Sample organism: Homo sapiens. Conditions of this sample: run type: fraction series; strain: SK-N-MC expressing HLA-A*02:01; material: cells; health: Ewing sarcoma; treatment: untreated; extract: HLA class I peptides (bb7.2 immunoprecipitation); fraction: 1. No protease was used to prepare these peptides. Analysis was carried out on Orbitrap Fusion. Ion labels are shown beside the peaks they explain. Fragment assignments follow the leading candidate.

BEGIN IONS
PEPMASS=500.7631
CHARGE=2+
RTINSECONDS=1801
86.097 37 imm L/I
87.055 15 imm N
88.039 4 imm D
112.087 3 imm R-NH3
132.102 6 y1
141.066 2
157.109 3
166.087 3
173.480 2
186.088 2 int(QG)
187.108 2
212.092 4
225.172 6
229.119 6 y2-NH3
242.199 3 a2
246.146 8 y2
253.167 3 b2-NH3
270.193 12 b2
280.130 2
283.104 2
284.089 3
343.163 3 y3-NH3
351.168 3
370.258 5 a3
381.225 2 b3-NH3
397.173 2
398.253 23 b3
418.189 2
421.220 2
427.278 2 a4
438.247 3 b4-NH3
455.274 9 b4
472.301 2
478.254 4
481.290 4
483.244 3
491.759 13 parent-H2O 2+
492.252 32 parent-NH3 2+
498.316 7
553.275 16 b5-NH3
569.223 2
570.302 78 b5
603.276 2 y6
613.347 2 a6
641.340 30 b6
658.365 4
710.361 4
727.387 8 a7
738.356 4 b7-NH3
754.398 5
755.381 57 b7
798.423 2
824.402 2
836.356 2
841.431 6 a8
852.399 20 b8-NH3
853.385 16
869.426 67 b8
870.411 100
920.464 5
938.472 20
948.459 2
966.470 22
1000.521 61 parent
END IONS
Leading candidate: RLQGDANNL - 99%
PTMs: none
Cleavages seen: 7 of 8
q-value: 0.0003
From protein: DNA-directed RNA polymerases I, II, and III subunit RPABC3 (POLR2H, P52434)
Position in protein: 124-132
Species: Homo sapiens
Precursor neutral mass: 999.512 Da
Order not fixed by the main ion series: R1-L2